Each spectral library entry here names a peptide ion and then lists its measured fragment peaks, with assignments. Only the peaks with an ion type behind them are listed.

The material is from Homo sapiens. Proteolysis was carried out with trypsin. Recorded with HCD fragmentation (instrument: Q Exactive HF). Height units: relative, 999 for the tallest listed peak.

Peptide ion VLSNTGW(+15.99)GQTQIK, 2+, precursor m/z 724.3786
129.1027 <117> y1-H2O
130.0867 <159> y1-NH3
147.1130 <237> y1
185.1650 <999> a2
201.1232 <76> int LS
202.0822 <163> int SN
213.1599 <580> b2
216.0984 <78> int NT
230.1133 <65> int QT
260.1972 <139> y2
300.1903 <66> b3
303.1295 <135> int SNT
388.2560 <65> y3
489.2998 <202> y4
508.7620 <99> y9-H2O 2+
565.7818 <64> y10-H2O 2+
609.3007 <66> y11-H2O 2+
609.7959 <72> y11-NH3 2+
674.3854 <385> y6
876.4551 <147> y7
933.4829 <468> y8
1016.5228 <57> y9-H2O
1034.5247 <155> y9
1148.5559 <107> y10
1218.5742 <89> y11-NH3
1235.6055 <276> y11
Certainty: good, 90%